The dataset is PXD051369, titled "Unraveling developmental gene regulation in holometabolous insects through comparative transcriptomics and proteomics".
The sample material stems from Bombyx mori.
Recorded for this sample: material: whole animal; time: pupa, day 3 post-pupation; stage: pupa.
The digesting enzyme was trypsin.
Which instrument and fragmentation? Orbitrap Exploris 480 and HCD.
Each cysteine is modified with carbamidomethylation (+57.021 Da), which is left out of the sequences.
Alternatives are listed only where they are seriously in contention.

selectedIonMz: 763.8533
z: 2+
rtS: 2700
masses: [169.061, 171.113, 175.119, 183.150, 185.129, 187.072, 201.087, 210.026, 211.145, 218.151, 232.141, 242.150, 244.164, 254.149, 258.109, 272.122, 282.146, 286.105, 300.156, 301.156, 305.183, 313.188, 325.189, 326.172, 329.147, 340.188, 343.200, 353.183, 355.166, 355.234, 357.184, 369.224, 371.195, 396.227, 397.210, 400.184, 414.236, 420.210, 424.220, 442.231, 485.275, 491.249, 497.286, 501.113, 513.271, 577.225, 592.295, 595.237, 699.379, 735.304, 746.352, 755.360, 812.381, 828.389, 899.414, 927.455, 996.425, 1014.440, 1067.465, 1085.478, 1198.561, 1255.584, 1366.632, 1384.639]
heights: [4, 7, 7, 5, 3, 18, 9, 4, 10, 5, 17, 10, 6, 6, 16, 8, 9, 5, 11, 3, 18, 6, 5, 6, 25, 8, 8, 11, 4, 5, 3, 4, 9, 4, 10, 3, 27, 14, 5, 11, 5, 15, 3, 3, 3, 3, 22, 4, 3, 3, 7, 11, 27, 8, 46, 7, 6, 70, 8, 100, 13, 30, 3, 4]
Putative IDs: {"AAEGLADSGYTADSAK": "very high, 99%"}
PTMs: none | Elemental formula: C63H99N17O27 | Theoretical neutral mass: 1525.6896 Da | Error: +1.6 ppm | Cleavages seen: 13 of 15 | Observed mass: 1525.692 Da | Stretches of unproven order: A15-K16
Fragment matches: 169.061 internal-EG-H2O, 171.113 internal-GL, 185.129 internal-LA, 187.072 internal-EG, 201.087 internal-AE, 218.151 y2, 242.150 internal-GLA, 258.109 internal-AEG, 272.122 b3, 282.146 internal-EGL-H2O, 300.156 internal-EGL, 305.183 y3, 329.147 b4, 371.195 internal-AEGL, 414.236 a5, 420.210 y4, 424.220 b5-H2O, 442.231 b5, 485.275 a6, 491.249 y5, 513.271 b6, 592.295 y6, 755.360 y7, 812.381 y8, 899.414 y9, 996.425 y10-H2O, 1014.440 y10, 1067.465 y11-H2O, 1085.478 y11, 1198.561 y12, 1255.584 y13, 1384.639 y14